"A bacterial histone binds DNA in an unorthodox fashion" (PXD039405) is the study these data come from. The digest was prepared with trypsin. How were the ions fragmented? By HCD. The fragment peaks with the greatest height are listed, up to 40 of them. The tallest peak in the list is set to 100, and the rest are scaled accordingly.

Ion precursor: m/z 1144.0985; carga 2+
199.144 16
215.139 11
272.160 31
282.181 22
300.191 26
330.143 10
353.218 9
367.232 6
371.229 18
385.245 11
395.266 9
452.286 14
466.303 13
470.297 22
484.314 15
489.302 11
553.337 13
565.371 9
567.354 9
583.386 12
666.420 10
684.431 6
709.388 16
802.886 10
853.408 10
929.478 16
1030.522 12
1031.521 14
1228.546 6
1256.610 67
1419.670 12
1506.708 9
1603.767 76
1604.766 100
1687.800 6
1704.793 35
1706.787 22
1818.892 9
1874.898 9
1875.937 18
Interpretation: VVTLGITPSYPETGYGYIQTK, almost certain
PTMs: none | Chemical formula: C106H163N23O33 | Monoisotopic mass: 2286.1784 Da | Mass error: +1.8 ppm | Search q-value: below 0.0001 | Organism: Bdellovibrio bacteriovorus | Observed mass: 2286.182 Da
Assignments: 199.144 [b2], 215.139 [int. TL], 272.160 [int. TLG], 282.181 [b3-H2O], 300.191 [b3], 371.229 [int. VTLG], 385.245 [int. TLGI], 395.266 [b4-H2O], 452.286 [b5-H2O], 470.297 [b5], 489.302 [y4], 565.371 [b6-H2O], 583.386 [b6], 666.420 [b7-H2O], 684.431 [b7], 709.388 [y6], 929.478 [y8], 1030.522 [y9], 1031.521 [y9 iso1], 1256.610 [y11], 1419.670 [y12], 1506.708 [y13], 1603.767 [y14], 1604.766 [y14 iso1], 1687.800 [y15-NH3], 1704.793 [y15], 1874.898 [y17]